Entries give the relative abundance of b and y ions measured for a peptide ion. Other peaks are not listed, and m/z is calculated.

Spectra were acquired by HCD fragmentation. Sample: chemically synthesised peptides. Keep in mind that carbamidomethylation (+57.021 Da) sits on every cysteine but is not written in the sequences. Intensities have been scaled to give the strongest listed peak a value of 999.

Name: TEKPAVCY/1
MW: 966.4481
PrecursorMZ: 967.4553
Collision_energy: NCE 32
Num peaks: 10
231.098 61 b2
342.112 462 y2
359.193 66 b3
441.180 153 y3
456.245 50 b4
527.282 109 b5
609.270 999 y5
626.351 345 b6
737.365 254 y6
786.381 121 b7

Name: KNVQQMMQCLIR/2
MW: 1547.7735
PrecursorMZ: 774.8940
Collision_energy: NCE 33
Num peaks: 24
175.119 421 y1
243.145 214 b2
288.203 96 y2
342.214 253 b3
401.287 79 y3
470.272 55 b4
476.232 14 y7++
561.318 209 y4
598.331 47 b5
604.291 31 y9++
689.376 256 y5
710.846 91 y11++
729.371 94 b6
820.417 504 y6
860.412 47 b7
951.457 828 y7
988.470 51 b8
1079.516 961 y8
1148.501 38 b9
1207.574 999 y9
1261.585 28 b10
1306.643 698 y10
1374.669 33 b11
1420.686 565 y11

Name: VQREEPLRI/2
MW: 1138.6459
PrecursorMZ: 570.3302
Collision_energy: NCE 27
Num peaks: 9
228.134 234 b2
384.235 253 b3
498.340 792 y4
504.783 999 b8++
513.278 122 b4
627.382 207 y5
642.321 968 b5
756.425 443 y6
852.457 313 b7

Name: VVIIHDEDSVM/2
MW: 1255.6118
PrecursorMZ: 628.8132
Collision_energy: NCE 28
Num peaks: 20
150.058 999 y1
199.144 252 b2
249.127 169 y2
312.228 60 b3
336.159 9 y3
403.724 2 b7++
425.312 14 b4
461.237 26 b8++
504.753 125 b9++
554.288 7 b10++
562.371 73 b5
677.398 54 b6
806.441 60 b7
832.314 30 y7
921.468 165 b8
945.398 36 y8
1008.500 685 b9
1058.482 145 y9
1107.568 166 b10
1157.551 15 y10

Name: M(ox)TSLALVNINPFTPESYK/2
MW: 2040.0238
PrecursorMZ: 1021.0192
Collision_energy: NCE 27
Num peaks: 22
147.113 73 y1
249.090 364 b2
310.176 81 y2
336.122 96 b3
397.208 94 y3
449.206 135 b4
520.244 340 b5
623.304 999 y5
633.328 207 b6
724.351 196 y6
732.396 184 b7
846.439 114 b8
871.420 92 y7
959.523 201 b9
968.472 541 y8
1073.566 96 b10
1082.515 474 y9
1195.599 205 y10
1309.642 571 y11
1408.711 318 y12
1521.795 213 y13
1592.832 171 y14

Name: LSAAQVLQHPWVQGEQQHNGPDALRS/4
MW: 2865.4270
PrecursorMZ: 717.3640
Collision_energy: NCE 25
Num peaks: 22
201.123 401 b2
272.160 55 b3
343.198 162 b4
446.272 37 y4
471.256 61 b5
570.325 122 b6
640.310 136 y17+++
658.352 158 y6
685.996 150 y18+++
704.832 41 y13++
715.373 43 y7
718.028 282 b19+++
728.682 140 y19+++
766.377 610 y20+++
799.400 630 y21+++
818.395 36 y15++
842.086 566 y22+++
865.765 614 y23+++
889.444 999 y24+++
918.455 744 y25+++
959.961 175 y17++
1019.516 58 b18++

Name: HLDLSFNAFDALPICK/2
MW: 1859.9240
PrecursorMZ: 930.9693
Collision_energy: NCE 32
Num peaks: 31
147.113 47 y1
251.150 444 b2
307.143 648 y2
366.177 202 b3
420.228 59 y3
449.725 50 b8++
479.261 155 b4
517.280 999 y4
523.259 11 b9++
566.293 77 b5
580.772 28 b10++
616.291 21 b11++
630.364 86 y5
701.401 86 y6
713.362 54 b6
816.428 50 y7
827.405 82 b7
898.442 108 b8
963.497 45 y8
1034.534 38 y9
1045.510 41 b9
1148.577 41 y10
1160.537 102 b10
1231.574 179 b11
1295.645 32 y11
1344.658 203 b12
1382.677 50 y12
1495.761 17 y13
1554.795 22 b14
1610.788 63 y14
1723.872 17 y15